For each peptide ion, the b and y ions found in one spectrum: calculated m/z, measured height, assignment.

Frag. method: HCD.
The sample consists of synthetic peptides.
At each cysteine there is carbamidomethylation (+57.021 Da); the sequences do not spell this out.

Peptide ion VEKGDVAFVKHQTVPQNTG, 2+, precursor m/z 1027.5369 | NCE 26
pic 291.130 intensité 6 [y3]
pic 516.241 intensité 100 [y5]
pic 769.920 intensité 9 [b14^2]
pic 846.436 intensité 8 [b8]
pic 882.476 intensité 7 [b16^2]
pic 913.481 intensité 10 [y17^2]
pic 939.497 intensité 11 [b17^2]
pic 990.021 intensité 10 [b18^2]
pic 1109.570 intensité 11 [y10]
pic 1355.707 intensité 9 [y12]
pic 1426.744 intensité 9 [y13]
pic 1538.833 intensité 57 [b14]

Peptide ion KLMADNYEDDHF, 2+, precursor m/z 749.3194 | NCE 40
pic 166.086 intensité 3 [y1]
pic 242.186 intensité 17 [b2]
pic 303.145 intensité 100 [y2]
pic 373.227 intensité 12 [b3]
pic 418.172 intensité 31 [y3]
pic 444.264 intensité 7 [b4]
pic 470.178 intensité 1 [y7^2]
pic 533.199 intensité 23 [y4]
pic 559.291 intensité 7 [b5]
pic 662.242 intensité 13 [y5]
pic 673.334 intensité 3 [b6]
pic 825.305 intensité 9 [y6]
pic 836.397 intensité 2 [b7]
pic 939.348 intensité 6 [y7]
pic 965.440 intensité 1 [b8]
pic 1054.375 intensité 4 [y8]
pic 1080.467 intensité 1 [b9]
pic 1125.412 intensité 5 [y9]
pic 1195.494 intensité 2 [b10]
pic 1256.452 intensité 3 [y10]

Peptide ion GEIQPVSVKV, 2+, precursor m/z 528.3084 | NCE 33
pic 118.086 intensité 4 [y1]
pic 187.071 intensité 30 [b2]
pic 246.181 intensité 30 [y2]
pic 300.155 intensité 17 [b3]
pic 314.705 intensité 5 [y6^2]
pic 345.250 intensité 6 [y3]
pic 428.214 intensité 1 [b4]
pic 432.282 intensité 20 [y4]
pic 531.350 intensité 5 [y5]
pic 628.403 intensité 100 [y6]
pic 756.461 intensité 8 [y7]
pic 869.545 intensité 8 [y8]

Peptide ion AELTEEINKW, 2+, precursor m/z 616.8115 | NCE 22
pic 201.087 intensité 89 [b2]
pic 205.097 intensité 57 [y1]
pic 314.171 intensité 39 [b3]
pic 333.192 intensité 20 [y2]
pic 415.219 intensité 26 [b4]
pic 447.235 intensité 34 [y3]
pic 460.230 intensité 4 [y7^2]
pic 514.767 intensité 7 [b9^2]
pic 516.772 intensité 52 [y8^2]
pic 544.261 intensité 11 [b5]
pic 560.319 intensité 23 [y4]
pic 581.293 intensité 5 [y9^2]
pic 673.304 intensité 24 [b6]
pic 689.362 intensité 38 [y5]
pic 786.388 intensité 27 [b7]
pic 818.404 intensité 54 [y6]
pic 900.431 intensité 16 [b8]
pic 919.452 intensité 100 [y7]
pic 1028.526 intensité 47 [b9]
pic 1032.536 intensité 79 [y8]
pic 1161.579 intensité 2 [y9]

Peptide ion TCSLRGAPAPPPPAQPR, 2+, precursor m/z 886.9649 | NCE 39
pic 175.119 intensité 34 [y1]
pic 262.086 intensité 16 [b2]
pic 272.172 intensité 34 [y2]
pic 349.118 intensité 16 [b3]
pic 400.230 intensité 7 [y3]
pic 430.243 intensité 12 [y8^2]
pic 457.729 intensité 12 [b9^2]
pic 506.256 intensité 30 [b10^2]
pic 554.782 intensité 15 [b11^2]
pic 568.320 intensité 14 [y5]
pic 603.308 intensité 8 [b12^2]
pic 618.303 intensité 19 [b5]
pic 665.373 intensité 30 [y6]
pic 675.324 intensité 6 [b6]
pic 746.361 intensité 20 [b7]
pic 756.426 intensité 9 [y15^2]
pic 762.426 intensité 32 [y7]
pic 843.414 intensité 16 [b8]
pic 859.478 intensité 65 [y8]
pic 914.451 intensité 86 [b9]
pic 930.516 intensité 8 [y9]
pic 1011.504 intensité 17 [b10]
pic 1027.568 intensité 100 [y10]
pic 1098.605 intensité 11 [y11]
pic 1155.627 intensité 52 [y12]
pic 1373.699 intensité 9 [b14]
pic 1501.758 intensité 11 [b15]
pic 1598.811 intensité 7 [b16]

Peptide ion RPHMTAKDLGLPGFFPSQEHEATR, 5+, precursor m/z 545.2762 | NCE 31
pic 175.119 intensité 4 [y1]
pic 254.161 intensité 26 [b2]
pic 276.167 intensité 1 [y2]
pic 347.204 intensité 4 [y3]
pic 352.169 intensité 12 [y9^3]
pic 391.220 intensité 5 [b3]
pic 401.191 intensité 5 [y10^3]
pic 407.557 intensité 2 [b11^3]
pic 411.724 intensité 2 [b7^2]
pic 435.707 intensité 1 [y7^2]
pic 458.915 intensité 2 [b13^3]
pic 469.237 intensité 4 [b8^2]
pic 476.246 intensité 5 [y4]
pic 479.223 intensité 12 [y8^2]
pic 501.572 intensité 49 [y13^3]
pic 522.261 intensité 6 [b4]
pic 525.779 intensité 3 [b9^2]
pic 527.749 intensité 100 [y9^2]
pic 554.290 intensité 14 [b10^2]
pic 589.312 intensité 2 [b16^3]
pic 601.283 intensité 28 [y10^2]
pic 610.832 intensité 25 [b11^2]
pic 613.305 intensité 9 [y5]
pic 623.308 intensité 3 [b5]
pic 674.818 intensité 6 [y11^2]
pic 687.869 intensité 14 [b13^2]
pic 694.345 intensité 8 [b6]
pic 703.328 intensité 13 [y12^2]
pic 742.348 intensité 6 [y6]
pic 751.855 intensité 15 [y13^2]
pic 761.403 intensité 12 [b14^2]
pic 822.440 intensité 3 [b7]
pic 870.406 intensité 4 [y7]
pic 957.438 intensité 5 [y8]
pic 1054.491 intensité 16 [y9]
pic 1201.560 intensité 2 [y10]